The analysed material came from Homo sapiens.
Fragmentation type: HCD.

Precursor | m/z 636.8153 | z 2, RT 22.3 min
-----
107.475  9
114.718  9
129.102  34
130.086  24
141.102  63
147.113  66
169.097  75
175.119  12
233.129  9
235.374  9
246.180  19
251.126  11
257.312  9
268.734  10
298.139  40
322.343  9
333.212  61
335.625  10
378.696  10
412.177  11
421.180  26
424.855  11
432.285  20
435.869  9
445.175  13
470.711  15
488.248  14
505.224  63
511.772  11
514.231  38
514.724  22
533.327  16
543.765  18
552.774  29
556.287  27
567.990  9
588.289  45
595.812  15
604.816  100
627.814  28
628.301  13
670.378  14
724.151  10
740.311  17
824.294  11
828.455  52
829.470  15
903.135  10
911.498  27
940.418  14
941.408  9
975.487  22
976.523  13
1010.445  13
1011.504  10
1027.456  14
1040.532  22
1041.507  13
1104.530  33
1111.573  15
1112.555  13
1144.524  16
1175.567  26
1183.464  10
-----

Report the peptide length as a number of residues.
Residue count: 12.

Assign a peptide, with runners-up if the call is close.
PAEM[+15.9949]GTHTVSVK
P(correct): 99%
Other possibilities: none

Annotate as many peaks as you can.
y1 = 147.113; y2 = 246.180; y3 = 333.212; y4 = 432.285; y5 = 533.327; y6 = 670.378; y8 = 828.455; y9 = 975.487; y9++ = 488.248; y10 = 1104.530; y10++ = 552.774; y11 = 1175.567; y11++ = 588.289; b2 = 169.097; b3 = 298.139; b4 = 445.175; b7 = 740.311; b8++ = 421.180; b9 = 940.418; b9++ = 470.711; b10 = 1027.456; b10++ = 514.231; y1-H2O = 129.102; y1-NH3 = 130.086; y9-CH4SO = 911.498; y10-CH4SO = 1040.532; y10-H2O++ = 543.765; y11-CH4SO = 1111.573; y11-CH4SO++ = 556.287; b8-H2O++ = 412.177; b10-H2O++ = 505.224; a2 = 141.102; prec-CH4SO++ = 604.816; prec-H2O++ = 627.814; prec-NH3++ = 628.301

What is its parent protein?
Filamin-A (FLNA, P21333), residues 2204 to 2215.

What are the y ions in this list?
y1, y2, y3, y4, y5, y6, y8, y9, y10 and y11.